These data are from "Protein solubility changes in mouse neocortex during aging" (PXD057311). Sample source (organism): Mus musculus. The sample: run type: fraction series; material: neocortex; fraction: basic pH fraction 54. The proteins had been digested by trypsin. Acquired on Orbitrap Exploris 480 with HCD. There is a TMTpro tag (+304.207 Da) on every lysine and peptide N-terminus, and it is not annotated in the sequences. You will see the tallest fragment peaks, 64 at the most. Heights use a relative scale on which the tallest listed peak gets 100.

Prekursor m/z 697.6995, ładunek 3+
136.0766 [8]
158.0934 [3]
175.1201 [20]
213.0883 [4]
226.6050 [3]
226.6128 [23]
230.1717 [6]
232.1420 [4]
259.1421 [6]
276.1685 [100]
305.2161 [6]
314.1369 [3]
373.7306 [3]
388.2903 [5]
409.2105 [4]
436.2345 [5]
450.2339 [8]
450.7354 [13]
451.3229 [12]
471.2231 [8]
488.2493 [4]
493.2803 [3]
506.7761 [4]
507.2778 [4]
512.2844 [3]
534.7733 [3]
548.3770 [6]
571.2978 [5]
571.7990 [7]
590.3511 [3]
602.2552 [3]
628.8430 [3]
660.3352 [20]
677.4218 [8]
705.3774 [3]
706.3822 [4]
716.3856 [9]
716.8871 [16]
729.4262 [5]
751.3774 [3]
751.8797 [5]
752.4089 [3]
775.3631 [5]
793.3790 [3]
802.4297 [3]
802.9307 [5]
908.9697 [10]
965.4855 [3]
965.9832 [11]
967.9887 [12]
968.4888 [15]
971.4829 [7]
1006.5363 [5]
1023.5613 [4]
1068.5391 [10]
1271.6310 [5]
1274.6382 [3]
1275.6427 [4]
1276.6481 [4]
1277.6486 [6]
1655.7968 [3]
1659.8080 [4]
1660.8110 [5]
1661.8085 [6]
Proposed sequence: LGDRYNPPVDATPDTR (prob. 0.90)
Mods: only the fixed ones
Calculated monoisotopic mass: 2090.0717 Da
Intensity explained: 52%
Bond coverage: 9 of 15
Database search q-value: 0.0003
Residues the ladder does not order: L1-D3, Y5-N6, P8-V9, A11-T12, P13-D14
Ions assigned: y2 at 276.1685, y6 at 660.3352, y1 at 175.1201, y10 at 1068.5391, b10++ at 716.3856, y4-NH3 at 471.2231, immonium Y at 136.0766, y9 at 971.4829, y2-NH3 at 259.1421, whole tag at 305.2161, b4-NH3 at 729.4262, y13++ M+1 at 751.8797, b12++ M+1 at 802.9307, y7 at 775.3631, b6-NH3 at 1006.5363, internal PD at 213.0883, y4 at 488.2493, internal PPVD at 409.2105, b6 at 1023.5613, y10++ at 534.7733, b12++ at 802.4297, b4++ at 373.7306, y13++ at 751.3774, y1-NH3 at 158.0934, y15-H2O at 1655.7968, b6++ at 512.2844, internal TPD at 314.1369, b3 at 590.3511